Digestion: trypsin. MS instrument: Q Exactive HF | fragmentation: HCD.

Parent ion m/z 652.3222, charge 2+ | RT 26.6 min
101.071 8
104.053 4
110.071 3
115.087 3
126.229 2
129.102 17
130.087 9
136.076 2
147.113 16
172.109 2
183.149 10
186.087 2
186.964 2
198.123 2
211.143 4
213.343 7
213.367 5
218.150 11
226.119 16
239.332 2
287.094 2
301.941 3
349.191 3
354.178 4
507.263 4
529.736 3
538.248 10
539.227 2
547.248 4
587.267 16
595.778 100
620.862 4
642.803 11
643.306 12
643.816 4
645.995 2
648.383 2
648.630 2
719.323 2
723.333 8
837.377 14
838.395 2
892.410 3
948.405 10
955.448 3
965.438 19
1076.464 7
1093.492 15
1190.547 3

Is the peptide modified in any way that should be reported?
Negative.

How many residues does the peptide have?
Its length is 12 residues.

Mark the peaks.
ion	m/z
y11^2	595.78
y9	965.44
y1-18	129.10
y11-17^2	587.27
y1	147.11
int(PQ)	226.12
y10	1093.49
y8	837.38
prec-18^2	643.31
y2	218.15
a2	183.15
y10-18^2	538.25
y9-17	948.41
y1-17	130.09
y7	723.33
imm. Q	101.07
y10-17	1076.46
imm. M	104.05
y5	507.26
y10^2	547.25
b2	211.14
int(PQQ)	354.18
y11	1190.55
b9	955.45
y3	349.19
int(PQ-28)	198.12

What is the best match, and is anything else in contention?
IPQQNSESAMAK (99%)

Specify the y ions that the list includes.
y1, y2, y3, y5, y7, y8, y9, y10 and y11.

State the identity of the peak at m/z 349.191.
What appears at m/z 349.191 is y3, namely the last 3 residues (MAK), charge 1+.